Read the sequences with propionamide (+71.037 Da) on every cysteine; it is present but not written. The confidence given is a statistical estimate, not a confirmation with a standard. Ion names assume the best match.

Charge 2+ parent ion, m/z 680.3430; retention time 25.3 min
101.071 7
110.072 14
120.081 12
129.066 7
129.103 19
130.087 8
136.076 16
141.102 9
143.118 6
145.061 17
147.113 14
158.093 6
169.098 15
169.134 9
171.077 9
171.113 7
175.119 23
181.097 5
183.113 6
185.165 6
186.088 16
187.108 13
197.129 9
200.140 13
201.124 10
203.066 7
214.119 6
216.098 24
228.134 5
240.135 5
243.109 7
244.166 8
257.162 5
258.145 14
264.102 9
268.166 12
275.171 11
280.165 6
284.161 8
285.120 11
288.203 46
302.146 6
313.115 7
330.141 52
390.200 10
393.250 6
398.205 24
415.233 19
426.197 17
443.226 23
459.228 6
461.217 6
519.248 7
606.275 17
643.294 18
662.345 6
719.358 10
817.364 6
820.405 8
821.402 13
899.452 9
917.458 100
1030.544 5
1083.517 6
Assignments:
- 101.071: immonium Q
- 129.066: internal GA
- 129.103: y1-H2O
- 130.087: y1-NH3
- 145.061: b2
- 147.113: y1
- 158.093: internal AN-CO
- 183.113: internal LS-H2O
- 186.088: internal AN
- 200.140: internal NI-CO
- 201.124: internal LS
- 216.098: b3
- 228.134: internal NI
- 243.109: internal GAN
- 257.162: y2-H2O
- 258.145: y2-NH3
- 275.171: y2
- 302.146: a4
- 313.115: b4-NH3
- 330.141: b4
- 390.200: y3
- 415.233: a5
- 426.197: b5-NH3
- 443.226: b5
- 606.275: y5
- 643.294: internal PTLSED
- 719.358: y6
- 820.405: y7
- 899.452: y8-H2O
- 917.458: y8
- 1030.544: y9
Best match: SGANIPTLSEDQK (confident, 99%)
Precursor mass error: +2.7 ppm

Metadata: Proteolysis: trypsin. The experiment used Q Exactive as its mass spectrometer.